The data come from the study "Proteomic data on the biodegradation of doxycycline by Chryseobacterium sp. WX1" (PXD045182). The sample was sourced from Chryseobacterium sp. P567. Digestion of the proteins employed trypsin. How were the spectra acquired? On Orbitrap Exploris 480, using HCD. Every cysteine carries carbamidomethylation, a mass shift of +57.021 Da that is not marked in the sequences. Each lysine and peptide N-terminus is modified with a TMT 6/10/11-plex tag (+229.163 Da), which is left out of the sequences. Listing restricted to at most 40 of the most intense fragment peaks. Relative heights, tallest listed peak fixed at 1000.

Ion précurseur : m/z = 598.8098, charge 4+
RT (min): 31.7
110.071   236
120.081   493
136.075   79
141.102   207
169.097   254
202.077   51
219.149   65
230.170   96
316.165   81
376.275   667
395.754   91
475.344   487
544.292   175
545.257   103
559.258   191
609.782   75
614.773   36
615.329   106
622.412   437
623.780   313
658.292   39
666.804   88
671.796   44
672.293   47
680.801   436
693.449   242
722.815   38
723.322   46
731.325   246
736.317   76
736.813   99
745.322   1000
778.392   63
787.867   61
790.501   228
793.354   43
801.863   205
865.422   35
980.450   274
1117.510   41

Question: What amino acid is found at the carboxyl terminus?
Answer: Lysine [K].

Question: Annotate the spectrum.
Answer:
y1 +K	376.275
y2 +V	475.344
y3 +F	622.412
y4 +A	693.449
y5 +P	790.501
y5^2	395.754
b3 +AQD	544.292
b4 +A	615.329
b5 +Y	778.392
b6 +S	865.422
b7 +D	980.450
b8 +H	1117.510
b8^2	559.258
b9^2 +E	623.780
b10^2 +N	680.801
b11^2 +E	745.322
b12^2 +I	801.863
b9-H2O^2	614.773
b10-H2O^2	671.796
b10-NH3^2	672.293
b11-H2O^2	736.317
b11-NH3^2	736.813
b12-NH3^2	793.354
int PA-CO	141.102
int PA	169.097
int PAF	316.165
H immonium	110.071
F immonium	120.081
Y immonium	136.075
whole tag	230.170

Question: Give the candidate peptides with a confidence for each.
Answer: AQDAYSDHENEIPAFVK
Match confidence: 0.99
Also possible: none

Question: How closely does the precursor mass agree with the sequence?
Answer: Compared with the calculated m/z (598.8101), the error amounts to -0.5 ppm.

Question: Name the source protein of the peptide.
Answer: Cytochrome c (EU348_18240, A0A411DRL5, Chryseobacterium indologenes), residues 48 to 64; the same sequence is also encoded elsewhere (other genes: 4).